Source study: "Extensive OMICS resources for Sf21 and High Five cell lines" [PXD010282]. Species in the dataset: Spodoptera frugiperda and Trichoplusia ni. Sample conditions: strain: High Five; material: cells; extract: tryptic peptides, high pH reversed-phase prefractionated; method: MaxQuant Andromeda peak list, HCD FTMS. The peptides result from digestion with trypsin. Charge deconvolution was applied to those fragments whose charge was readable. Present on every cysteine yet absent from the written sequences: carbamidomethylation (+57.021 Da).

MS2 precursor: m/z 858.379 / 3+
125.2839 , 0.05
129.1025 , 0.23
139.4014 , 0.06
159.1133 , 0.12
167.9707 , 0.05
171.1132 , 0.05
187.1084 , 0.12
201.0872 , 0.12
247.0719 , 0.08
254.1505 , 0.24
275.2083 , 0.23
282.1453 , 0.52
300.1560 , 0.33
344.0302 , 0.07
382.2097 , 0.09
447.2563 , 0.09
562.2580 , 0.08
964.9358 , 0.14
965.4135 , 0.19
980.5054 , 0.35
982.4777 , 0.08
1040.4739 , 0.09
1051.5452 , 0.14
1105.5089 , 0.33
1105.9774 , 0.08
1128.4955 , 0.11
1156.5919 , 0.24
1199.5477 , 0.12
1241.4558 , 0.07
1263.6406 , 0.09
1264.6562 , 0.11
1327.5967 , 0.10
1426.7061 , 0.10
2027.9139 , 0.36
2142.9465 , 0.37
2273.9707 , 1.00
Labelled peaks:
- 2273.9707: y21
- 282.1453: b3-H2O
- 2142.9465: y20
- 2027.9139: y19
- 980.5054: y10
- 300.1560: b3
- 275.2083: y2
- 129.1025: y1-H2O
- 964.9358: y18++
- 1051.5452: y11
- 187.1084: y3-NH3++
- 201.0872: b2
- 1128.4955: y21-H2O++
- 1426.7061: y14
- 447.2563: y4
Best hit: (+42.01)-ASVMDVDEEEVEM(+15.99)ASSSSGKGDKK (prob. 85%) or something else (prob. 15%)
PTMs: acetylation on the N-terminus and oxidation on M13 | Calculated mass: 2572.1156 Da | Neutral mass: 2572.115 Da | Residues whose order the peaks leave open: A1-S2, D7-E10, V11-M13, S15-K20, G21-D22